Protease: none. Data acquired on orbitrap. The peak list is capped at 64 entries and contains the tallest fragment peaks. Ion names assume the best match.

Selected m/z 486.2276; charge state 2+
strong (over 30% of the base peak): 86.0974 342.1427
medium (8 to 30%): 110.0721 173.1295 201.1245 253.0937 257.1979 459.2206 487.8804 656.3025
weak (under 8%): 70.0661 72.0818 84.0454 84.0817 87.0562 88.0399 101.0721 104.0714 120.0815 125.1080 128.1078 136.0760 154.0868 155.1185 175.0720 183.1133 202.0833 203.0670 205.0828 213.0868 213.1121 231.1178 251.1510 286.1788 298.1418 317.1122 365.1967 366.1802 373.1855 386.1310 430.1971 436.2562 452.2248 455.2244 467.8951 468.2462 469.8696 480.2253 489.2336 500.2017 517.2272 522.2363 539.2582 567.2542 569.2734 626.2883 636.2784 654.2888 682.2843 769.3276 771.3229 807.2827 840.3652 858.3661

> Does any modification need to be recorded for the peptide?
Nope.

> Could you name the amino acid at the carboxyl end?
Alanine, symbol A.

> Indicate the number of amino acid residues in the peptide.
Length: 9 residues.

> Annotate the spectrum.
205.08 y(2), 342.14 y(3), 455.22 y(4), 569.27 y(5), 656.30 y(6), 771.32 y(7), 858.37 y(8), 201.12 b(2), 517.23 b(5), 183.11 b(2)-H2O, 298.14 b(3)-H2O, 500.20 b(5)-NH3, 173.13 a(2), 489.23 a(5), 175.07 int. SD-CO, 202.08 int. SN, 203.07 int. SD, 251.15 int. LH, 253.09 int. HD, 317.11 int. DSN, 365.20 int. NLH, 366.18 int. LHD, 430.20 int. DSNL, 452.22 int. SNLH, 480.23 int. NLHD, 86.10 imm. L/I, 87.06 imm. N, 88.04 imm. D, 110.07 imm. H

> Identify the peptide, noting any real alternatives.
LSDSNLHDA 0.99